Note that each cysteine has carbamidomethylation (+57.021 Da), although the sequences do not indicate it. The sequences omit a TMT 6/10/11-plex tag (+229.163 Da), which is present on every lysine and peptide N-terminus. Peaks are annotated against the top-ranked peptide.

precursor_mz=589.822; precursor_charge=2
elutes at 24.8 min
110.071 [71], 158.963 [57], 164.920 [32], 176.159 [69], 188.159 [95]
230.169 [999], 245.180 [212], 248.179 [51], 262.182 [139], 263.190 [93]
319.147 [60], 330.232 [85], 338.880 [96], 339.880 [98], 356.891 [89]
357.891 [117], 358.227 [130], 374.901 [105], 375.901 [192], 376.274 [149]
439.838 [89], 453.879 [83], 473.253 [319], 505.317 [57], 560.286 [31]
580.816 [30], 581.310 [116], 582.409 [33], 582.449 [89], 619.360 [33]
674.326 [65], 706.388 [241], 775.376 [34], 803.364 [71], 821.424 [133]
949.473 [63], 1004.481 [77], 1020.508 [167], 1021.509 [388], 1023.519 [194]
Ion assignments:
* 376.274 = y1 +K
* 505.317 = y2 +E
* 619.360 = y4 +GG
* 706.388 = y5 +S
* 821.424 = y6 +D
* 358.227 = b2 +GA
* 473.253 = b3 +D
* 560.286 = b4 +S
* 674.326 = b6 +GG
* 803.364 = b7 +E
* 330.232 = a2
* 775.376 = a7
* 580.816 = parent-H2O²⁺
* 581.310 = parent-NH3²⁺
* 230.169 = intact tag
Proposed sequence: GADSGGEK
Posterior probability: 0.98
Molecular formula: C43[13C]8H85N11[15N]2O18 | Calculated monoisotopic mass: 1177.6345 Da | Share of listed intensity explained: 47% | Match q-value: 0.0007 | Protein match: Protein PBDC1 (Pbdc1, Q9D0B6) | Protein's organism: Mus musculus

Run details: Sample organism: Mus musculus. Protease for the digest: trypsin. How were the spectra acquired? On Q Exactive Plus, using HCD.